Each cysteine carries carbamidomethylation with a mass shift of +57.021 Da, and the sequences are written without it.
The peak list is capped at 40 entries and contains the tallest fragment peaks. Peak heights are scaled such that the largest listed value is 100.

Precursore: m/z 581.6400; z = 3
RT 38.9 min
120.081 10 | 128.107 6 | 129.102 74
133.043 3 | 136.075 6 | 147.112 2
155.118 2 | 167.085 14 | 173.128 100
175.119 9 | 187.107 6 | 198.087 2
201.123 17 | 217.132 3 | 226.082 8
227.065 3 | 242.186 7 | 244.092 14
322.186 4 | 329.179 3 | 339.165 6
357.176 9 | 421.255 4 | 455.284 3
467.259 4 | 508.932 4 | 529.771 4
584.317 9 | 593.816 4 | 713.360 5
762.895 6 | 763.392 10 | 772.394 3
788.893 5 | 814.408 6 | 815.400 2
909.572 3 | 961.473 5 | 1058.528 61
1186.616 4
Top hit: TVQDLKPFTEYVFR
How sure: 0.99
Explained intensity: 66%; Protein: Interleukin-6 receptor subunit beta (IL6ST, P40189); Position in protein: 285-298; Organism: Homo sapiens; Neutral mass: 1741.898 Da; Residues the ladder does not order: T1-V2, D4-L5
Annotation:
  175.119 y1
  322.186 y2
  421.255 y3
  584.317 y4
  713.360 y5
  814.408 y6
  961.473 y7
  1058.528 y8
  529.771 y8^2+
  1186.616 y9
  593.816 y9^2+
  201.123 b2
  329.179 b3
  762.895 y12-H2O^2+
  763.392 y12-NH3^2+
  173.128 a2
  242.186 internal-LK
  244.092 internal-QD
  357.176 internal-QDL
  120.081 immonium F
  136.075 immonium Y

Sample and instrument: Taxonomy: Homo sapiens. Sample conditions: material: urine; clinical group: healthy; extract: protein fraction (ultrafiltration retentate, digested); fraction: fraction 6; method: LC-MS/MS, Q Exactive. Fragmented by HCD.